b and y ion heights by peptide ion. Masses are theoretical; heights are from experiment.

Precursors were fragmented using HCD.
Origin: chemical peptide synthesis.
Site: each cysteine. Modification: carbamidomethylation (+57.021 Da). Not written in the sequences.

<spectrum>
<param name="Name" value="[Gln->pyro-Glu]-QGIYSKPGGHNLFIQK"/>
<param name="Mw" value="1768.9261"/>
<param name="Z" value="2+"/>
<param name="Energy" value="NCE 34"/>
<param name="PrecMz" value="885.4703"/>
<ms2>
  <ion mz="147.113" h="22" annotation="y1+"/>
  <ion mz="275.171" h="51" annotation="y2+"/>
  <ion mz="282.145" h="12" annotation="b3+"/>
  <ion mz="388.255" h="26" annotation="y3+"/>
  <ion mz="445.208" h="28" annotation="b4+"/>
  <ion mz="504.749" h="17" annotation="b10++"/>
  <ion mz="532.240" h="30" annotation="b5+"/>
  <ion mz="535.324" h="22" annotation="y4+"/>
  <ion mz="555.806" h="16" annotation="y10++"/>
  <ion mz="561.770" h="88" annotation="b11++"/>
  <ion mz="618.312" h="44" annotation="b12++"/>
  <ion mz="619.854" h="7" annotation="y11++"/>
  <ion mz="648.408" h="11" annotation="y5+"/>
  <ion mz="660.335" h="3" annotation="b6+"/>
  <ion mz="663.370" h="5" annotation="y12++"/>
  <ion mz="691.846" h="8" annotation="b13++"/>
  <ion mz="744.902" h="2" annotation="y13++"/>
  <ion mz="748.388" h="3" annotation="b14++"/>
  <ion mz="757.388" h="3" annotation="b7+"/>
  <ion mz="762.451" h="12" annotation="y6+"/>
  <ion mz="899.510" h="5" annotation="y7+"/>
  <ion mz="956.531" h="5" annotation="y8+"/>
  <ion mz="1008.490" h="8" annotation="b10+"/>
  <ion mz="1013.553" h="8" annotation="y9+"/>
  <ion mz="1110.605" h="100" annotation="y10+"/>
  <ion mz="1122.533" h="7" annotation="b11+"/>
  <ion mz="1235.617" h="7" annotation="b12+"/>
  <ion mz="1238.700" h="7" annotation="y11+"/>
  <ion mz="1325.732" h="8" annotation="y12+"/>
  <ion mz="1382.685" h="13" annotation="b13+"/>
  <ion mz="1495.769" h="10" annotation="b14+"/>
</ms2>
</spectrum>

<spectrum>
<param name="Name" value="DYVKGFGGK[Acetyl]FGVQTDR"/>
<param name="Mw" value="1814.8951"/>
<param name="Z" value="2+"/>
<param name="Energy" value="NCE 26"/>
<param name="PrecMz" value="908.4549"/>
<ms2>
  <ion mz="175.119" h="12" annotation="y1+"/>
  <ion mz="279.098" h="43" annotation="b2+"/>
  <ion mz="378.166" h="19" annotation="b3+"/>
  <ion mz="391.194" h="6" annotation="y3+"/>
  <ion mz="506.261" h="2" annotation="b4+"/>
  <ion mz="519.252" h="10" annotation="y4+"/>
  <ion mz="563.282" h="12" annotation="b5+"/>
  <ion mz="675.342" h="14" annotation="y6+"/>
  <ion mz="710.351" h="17" annotation="b6+"/>
  <ion mz="719.875" h="76" annotation="y13++"/>
  <ion mz="767.372" h="4" annotation="b7+"/>
  <ion mz="769.410" h="36" annotation="y14++"/>
  <ion mz="822.410" h="19" annotation="y7+"/>
  <ion mz="850.941" h="38" annotation="y15++"/>
  <ion mz="992.516" h="2" annotation="y8+"/>
  <ion mz="994.499" h="4" annotation="b9+"/>
  <ion mz="1049.537" h="14" annotation="y9+"/>
  <ion mz="1106.559" h="54" annotation="y10+"/>
  <ion mz="1141.568" h="6" annotation="b10+"/>
  <ion mz="1253.627" h="22" annotation="y11+"/>
  <ion mz="1297.658" h="6" annotation="b12+"/>
  <ion mz="1310.649" h="100" annotation="y12+"/>
  <ion mz="1438.744" h="19" annotation="y13+"/>
  <ion mz="1641.791" h="3" annotation="b15+"/>
</ms2>
</spectrum>

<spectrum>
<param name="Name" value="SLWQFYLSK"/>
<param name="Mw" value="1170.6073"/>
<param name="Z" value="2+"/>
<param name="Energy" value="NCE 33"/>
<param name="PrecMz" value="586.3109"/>
<ms2>
  <ion mz="147.113" h="13" annotation="y1+"/>
  <ion mz="201.123" h="33" annotation="b2+"/>
  <ion mz="234.145" h="52" annotation="y2+"/>
  <ion mz="347.229" h="35" annotation="y3+"/>
  <ion mz="387.203" h="7" annotation="b3+"/>
  <ion mz="486.253" h="11" annotation="y7++"/>
  <ion mz="510.292" h="41" annotation="y4+"/>
  <ion mz="515.261" h="5" annotation="b4+"/>
  <ion mz="657.361" h="90" annotation="y5+"/>
  <ion mz="662.330" h="2" annotation="b5+"/>
  <ion mz="785.419" h="74" annotation="y6+"/>
  <ion mz="825.393" h="4" annotation="b6+"/>
  <ion mz="971.499" h="100" annotation="y7+"/>
</ms2>
</spectrum>

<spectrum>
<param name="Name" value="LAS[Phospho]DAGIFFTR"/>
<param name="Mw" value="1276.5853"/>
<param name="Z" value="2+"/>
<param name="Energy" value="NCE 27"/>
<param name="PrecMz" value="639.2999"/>
<ms2>
  <ion mz="175.119" h="13" annotation="y1+"/>
  <ion mz="185.128" h="21" annotation="b2+"/>
  <ion mz="276.167" h="13" annotation="y2+"/>
  <ion mz="352.127" h="10" annotation="b3+"/>
  <ion mz="423.235" h="27" annotation="y3+"/>
  <ion mz="467.154" h="8" annotation="b4+"/>
  <ion mz="570.303" h="98" annotation="y4+"/>
  <ion mz="582.758" h="5" annotation="y10++"/>
  <ion mz="683.388" h="21" annotation="y5+"/>
  <ion mz="740.409" h="100" annotation="y6+"/>
  <ion mz="811.446" h="36" annotation="y7+"/>
  <ion mz="926.473" h="21" annotation="y8+"/>
  <ion mz="1093.471" h="40" annotation="y9+"/>
  <ion mz="1164.509" h="8" annotation="y10+"/>
</ms2>
</spectrum>

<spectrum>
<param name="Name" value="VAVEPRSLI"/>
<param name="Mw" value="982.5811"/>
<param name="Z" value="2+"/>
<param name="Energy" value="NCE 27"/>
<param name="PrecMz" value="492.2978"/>
<ms2>
  <ion mz="132.102" h="3" annotation="y1+"/>
  <ion mz="171.113" h="52" annotation="b2+"/>
  <ion mz="270.181" h="13" annotation="b3+"/>
  <ion mz="293.190" h="4" annotation="y5++"/>
  <ion mz="399.224" h="5" annotation="b4+"/>
  <ion mz="407.245" h="7" annotation="y7++"/>
  <ion mz="442.764" h="1" annotation="y8++"/>
  <ion mz="585.372" h="100" annotation="y5+"/>
  <ion mz="714.414" h="45" annotation="y6+"/>
  <ion mz="813.483" h="73" annotation="y7+"/>
  <ion mz="852.494" h="4" annotation="b8+"/>
  <ion mz="884.520" h="30" annotation="y8+"/>
</ms2>
</spectrum>

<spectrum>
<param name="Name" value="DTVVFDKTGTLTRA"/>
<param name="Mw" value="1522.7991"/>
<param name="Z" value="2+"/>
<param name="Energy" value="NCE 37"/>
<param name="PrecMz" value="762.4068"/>
<ms2>
  <ion mz="217.082" h="70" annotation="b2+"/>
  <ion mz="246.156" h="5" annotation="y2+"/>
  <ion mz="316.150" h="68" annotation="b3+"/>
  <ion mz="347.204" h="8" annotation="y3+"/>
  <ion mz="415.219" h="17" annotation="b4+"/>
  <ion mz="424.253" h="10" annotation="y8++"/>
  <ion mz="460.288" h="6" annotation="y4+"/>
  <ion mz="481.767" h="5" annotation="y9++"/>
  <ion mz="555.301" h="17" annotation="y10++"/>
  <ion mz="561.336" h="10" annotation="y5+"/>
  <ion mz="604.835" h="14" annotation="y11++"/>
  <ion mz="618.357" h="43" annotation="y6+"/>
  <ion mz="654.370" h="3" annotation="y12++"/>
  <ion mz="704.893" h="3" annotation="y13++"/>
  <ion mz="719.405" h="78" annotation="y7+"/>
  <ion mz="847.500" h="78" annotation="y8+"/>
  <ion mz="962.527" h="67" annotation="y9+"/>
  <ion mz="1109.595" h="100" annotation="y10+"/>
  <ion mz="1208.663" h="48" annotation="y11+"/>
  <ion mz="1307.732" h="5" annotation="y12+"/>
</ms2>
</spectrum>